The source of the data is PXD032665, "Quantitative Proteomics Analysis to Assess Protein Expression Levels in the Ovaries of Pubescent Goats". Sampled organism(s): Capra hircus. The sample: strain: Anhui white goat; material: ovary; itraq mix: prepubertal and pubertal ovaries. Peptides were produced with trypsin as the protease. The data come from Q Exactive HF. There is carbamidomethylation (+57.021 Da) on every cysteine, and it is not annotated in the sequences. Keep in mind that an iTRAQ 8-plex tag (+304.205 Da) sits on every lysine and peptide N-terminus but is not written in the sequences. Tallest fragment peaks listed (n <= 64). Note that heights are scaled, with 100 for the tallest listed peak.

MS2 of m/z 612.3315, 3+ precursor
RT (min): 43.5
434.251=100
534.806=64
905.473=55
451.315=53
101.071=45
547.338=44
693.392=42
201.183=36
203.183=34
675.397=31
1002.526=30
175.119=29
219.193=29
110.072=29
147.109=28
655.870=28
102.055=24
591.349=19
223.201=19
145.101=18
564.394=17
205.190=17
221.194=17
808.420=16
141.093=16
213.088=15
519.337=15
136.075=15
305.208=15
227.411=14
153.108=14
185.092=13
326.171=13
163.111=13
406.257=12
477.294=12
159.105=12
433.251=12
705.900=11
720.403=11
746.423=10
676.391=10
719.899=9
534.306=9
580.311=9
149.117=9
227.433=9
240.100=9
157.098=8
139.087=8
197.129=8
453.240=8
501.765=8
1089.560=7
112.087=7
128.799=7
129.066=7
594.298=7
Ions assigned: immonium Q = 101.071; immonium E = 102.055; immonium R-NH3 = 112.087; immonium Y = 136.075; y1 = 175.119; int(PDL) = 326.171; a1 = 406.257; b1 = 434.251; y7^2 = 453.240; y8^2 = 501.765; a2 = 519.337; b2 = 547.338; y4 = 580.311; b3 = 675.397; y5 = 693.392; y6 = 808.420; y7 = 905.473; y8 = 1002.526; y9 = 1089.560
Likeliest peptide: ELQASPPDLYIER
ID confidence: 99%
Mods: only the fixed ones; Formula: C75[13C]7H131N20[15N]O26; Monoisotopic mass: 1833.9779 Da; Precursor error: -2.9 ppm; Backbone bonds with an ion: 10 of 12; Taxon: Capra hircus; Order taken from the database: Y10-E12